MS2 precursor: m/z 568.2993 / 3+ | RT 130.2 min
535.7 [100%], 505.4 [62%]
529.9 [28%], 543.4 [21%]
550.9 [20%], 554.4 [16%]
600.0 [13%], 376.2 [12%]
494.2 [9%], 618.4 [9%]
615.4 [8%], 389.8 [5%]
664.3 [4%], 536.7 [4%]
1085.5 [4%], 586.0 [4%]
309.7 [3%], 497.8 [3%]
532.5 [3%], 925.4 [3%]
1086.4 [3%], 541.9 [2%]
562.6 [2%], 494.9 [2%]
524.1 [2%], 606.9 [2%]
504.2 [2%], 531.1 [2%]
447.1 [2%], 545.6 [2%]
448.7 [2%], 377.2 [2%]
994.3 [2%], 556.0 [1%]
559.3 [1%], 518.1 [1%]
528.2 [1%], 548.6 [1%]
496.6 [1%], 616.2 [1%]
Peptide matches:
1. (tmt)-LSLS(ph)TNC(cam)IEK(tmt), 0.50
2. (tmt)-LSLST(ph)NC(cam)IEK(tmt), 0.25
3. (tmt)-LS(ph)LSTNC(cam)IEK(tmt), 0.20
Too few site-determining ions to place the modification firmly.
Taxon: Mus musculus
Peaks accounted for for the leading candidate:
| m/z | ion |
|---|---|
| 309.7 | y3(2+) |
| 376.2 | y1 |
| 377.2 | y1 M+1 |
| 389.8 | y4(2+) |
| 494.2 | b7-H3PO4(2+) |
| 497.8 | y6(2+) |
| 505.4 | y2 |
| 535.7 | prec-H3PO4(3+) |
| 543.4 | b3 |
| 550.9 | b8-H3PO4(2+) |
| 562.6 | prec-H2O(3+) |
| 600.0 | b8(2+) |
| 615.4 | b9-H3PO4(2+) |
| 618.4 | y3 |
| 664.3 | b9(2+) |
| 925.4 | b6 |
| 1085.5 | b7 |
| 1086.4 | b7 M+1 |

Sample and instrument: Sample: Mus musculus. Sample details: material: striatum; treatment: L-DOPA; extract: phosphopeptide enrichment (Fe-NTA). The sample was digested using trypsin. The peptide ions were fragmented by CID; the mass spectrometer was Orbitrap Fusion. Low-resolution MS/MS; allow 0.5 m/z on fragment masses.